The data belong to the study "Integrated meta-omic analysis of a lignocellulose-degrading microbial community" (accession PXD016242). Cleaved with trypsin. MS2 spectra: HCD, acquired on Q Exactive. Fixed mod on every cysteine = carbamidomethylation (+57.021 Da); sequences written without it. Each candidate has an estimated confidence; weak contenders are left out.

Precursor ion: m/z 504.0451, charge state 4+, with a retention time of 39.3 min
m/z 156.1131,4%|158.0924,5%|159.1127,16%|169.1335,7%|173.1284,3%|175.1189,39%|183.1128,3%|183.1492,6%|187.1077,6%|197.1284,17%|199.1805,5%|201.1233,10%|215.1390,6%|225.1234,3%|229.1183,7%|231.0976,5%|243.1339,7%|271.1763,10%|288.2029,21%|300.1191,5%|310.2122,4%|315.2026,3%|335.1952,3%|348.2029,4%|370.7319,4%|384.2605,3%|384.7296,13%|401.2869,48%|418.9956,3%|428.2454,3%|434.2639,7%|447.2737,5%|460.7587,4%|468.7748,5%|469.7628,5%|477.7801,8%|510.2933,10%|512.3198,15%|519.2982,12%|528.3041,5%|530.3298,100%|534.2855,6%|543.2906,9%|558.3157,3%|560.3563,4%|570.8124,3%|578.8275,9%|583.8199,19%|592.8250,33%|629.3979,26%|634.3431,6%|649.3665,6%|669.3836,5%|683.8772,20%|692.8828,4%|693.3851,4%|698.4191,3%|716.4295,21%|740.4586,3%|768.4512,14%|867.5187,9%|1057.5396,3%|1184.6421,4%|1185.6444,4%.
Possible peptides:
1. VPIHIAHVSTELSVELIR, 99%
Elemental formula: C91H153N25O26
Error: +4.7 ppm
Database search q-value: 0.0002
Fragment assignments: y(1)-NH3 158.0924, internal VS-CO 159.1127, a(2) 169.1335, internal LS-CO 173.1284, y(1) 175.1189, internal LS-H2O 183.1128, internal VS 187.1077, b(2) 197.1284, internal LS 201.1233, internal EL-CO 215.1390, internal EL-H2O 225.1234, internal VE 229.1183, internal TE 231.0976, internal EL 243.1339, y(2)-NH3 271.1763, y(2) 288.2029, b(3) 310.2122, y(5)++ 315.2026, internal PIH 348.2029, y(3)-NH3 384.2605, b(7)++ 384.7296, y(3) 401.2869, b(8)++ 434.2639, b(4) 447.2737, b(9)-H2O++ 468.7748, b(9)++ 477.7801, y(4)-H2O 512.3198, b(10)-H2O++ 519.2982, b(10)++ 528.3041, y(4) 530.3298, b(5) 560.3563, b(11)-H2O++ 583.8199, b(11)++ 592.8250, y(5) 629.3979, b(12)++ 649.3665, internal PIHIAH 669.3836, b(13)-H2O++ 683.8772, b(13)++ 692.8828, b(13)++ M+1 693.3851, y(6)-H2O 698.4191, y(6) 716.4295, a(7) 740.4586, b(7) 768.4512, b(8) 867.5187, b(11) 1184.6421, b(11) M+1 1185.6444